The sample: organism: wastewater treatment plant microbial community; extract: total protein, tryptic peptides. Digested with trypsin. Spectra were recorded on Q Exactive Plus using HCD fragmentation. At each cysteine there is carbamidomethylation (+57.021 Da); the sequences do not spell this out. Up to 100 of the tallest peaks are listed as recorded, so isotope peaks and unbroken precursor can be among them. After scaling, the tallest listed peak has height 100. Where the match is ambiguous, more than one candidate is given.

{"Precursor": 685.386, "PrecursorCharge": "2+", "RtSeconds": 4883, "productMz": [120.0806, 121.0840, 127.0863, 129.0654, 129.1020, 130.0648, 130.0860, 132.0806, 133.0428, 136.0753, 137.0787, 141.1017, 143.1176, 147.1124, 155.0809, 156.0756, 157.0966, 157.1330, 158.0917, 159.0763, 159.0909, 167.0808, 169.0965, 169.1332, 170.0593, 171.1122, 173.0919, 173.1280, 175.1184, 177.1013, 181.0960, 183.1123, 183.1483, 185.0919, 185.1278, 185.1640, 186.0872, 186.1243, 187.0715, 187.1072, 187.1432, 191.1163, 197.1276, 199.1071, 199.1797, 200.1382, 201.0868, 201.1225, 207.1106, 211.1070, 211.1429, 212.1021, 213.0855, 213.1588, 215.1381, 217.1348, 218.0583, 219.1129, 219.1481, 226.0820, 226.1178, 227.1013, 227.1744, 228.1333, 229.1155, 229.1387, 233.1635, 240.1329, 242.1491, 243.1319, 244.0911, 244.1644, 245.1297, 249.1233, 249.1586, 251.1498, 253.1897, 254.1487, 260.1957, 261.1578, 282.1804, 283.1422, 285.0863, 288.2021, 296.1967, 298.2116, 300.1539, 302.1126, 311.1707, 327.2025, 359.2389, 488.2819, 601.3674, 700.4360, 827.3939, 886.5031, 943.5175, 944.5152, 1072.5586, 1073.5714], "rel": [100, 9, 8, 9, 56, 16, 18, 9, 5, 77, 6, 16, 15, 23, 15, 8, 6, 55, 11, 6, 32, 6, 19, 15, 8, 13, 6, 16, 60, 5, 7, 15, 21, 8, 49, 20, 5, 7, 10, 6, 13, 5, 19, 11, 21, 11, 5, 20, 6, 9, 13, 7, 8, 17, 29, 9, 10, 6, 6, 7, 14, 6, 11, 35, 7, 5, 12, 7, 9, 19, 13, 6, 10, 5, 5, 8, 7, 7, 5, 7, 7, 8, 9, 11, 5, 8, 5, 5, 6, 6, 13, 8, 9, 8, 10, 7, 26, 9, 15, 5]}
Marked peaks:
ion	m/z
a2	157.1330
y1-NH3	158.0917
y1	175.1184
b2	185.1278
int EGG-H2O	226.0820
int EGG	244.0911
y2	288.2021
b3	298.2116
int IEG	300.1539
y3	359.2389
y4	488.2819
y5	601.3674
y6	700.4360
y8	886.5031
y9	943.5175
y9 iso1	944.5152
y10	1072.5586
y10 iso1	1073.5714
Peptide call: ALIEGGEVIEALR
ID confidence: 50%
Next best: ALIEGGEVIEAIR (prob. 50%)